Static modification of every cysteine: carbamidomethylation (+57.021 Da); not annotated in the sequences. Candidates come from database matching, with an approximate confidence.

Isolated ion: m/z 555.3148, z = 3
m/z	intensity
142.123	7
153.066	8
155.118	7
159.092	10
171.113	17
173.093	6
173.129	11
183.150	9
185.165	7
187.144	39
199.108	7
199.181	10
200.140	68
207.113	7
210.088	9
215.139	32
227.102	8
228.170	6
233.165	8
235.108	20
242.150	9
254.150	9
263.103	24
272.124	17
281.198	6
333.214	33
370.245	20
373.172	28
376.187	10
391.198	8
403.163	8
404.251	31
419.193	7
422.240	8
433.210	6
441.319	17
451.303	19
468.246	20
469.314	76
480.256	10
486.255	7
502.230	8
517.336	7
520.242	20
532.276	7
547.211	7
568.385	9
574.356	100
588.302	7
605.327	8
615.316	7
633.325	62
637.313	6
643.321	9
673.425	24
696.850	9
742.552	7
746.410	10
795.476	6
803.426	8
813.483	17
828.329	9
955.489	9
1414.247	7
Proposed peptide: ITGVDFIGSTVGLAKVS
ID confidence: near certain
Alternatives: none in contention
Mods: none
Chemical formula: C75H126N18O24
Error: +2.0 ppm
Explained intensity: 48%
Backbone bonds with an ion: 10 of 16
Species: Mus musculus
Observed mass: 1662.923 Da
Stretches of unproven order: I1-T2, G3-D5, S9-T10, K15-S17
Labelled peaks:
a2	187.144
b2	215.139
int. GLA	242.150
b3-H2O	254.150
int. GVD	272.124
y3	333.214
int. GLAK	370.245
int. TGVD	373.172
int. DFI	376.187
y4	404.251
int. GVDF	419.193
int. DFIG	433.210
b5-H2O	468.246
b5	486.255
y5	517.336
y6	574.356
a6	605.327
b6-H2O	615.316
b6	633.325
y7	673.425
b7	746.410
b8	803.426

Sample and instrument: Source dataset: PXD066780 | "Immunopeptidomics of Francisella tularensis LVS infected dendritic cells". These peptides were analyzed without prior protease digestion. Analysis was carried out on Q Exactive.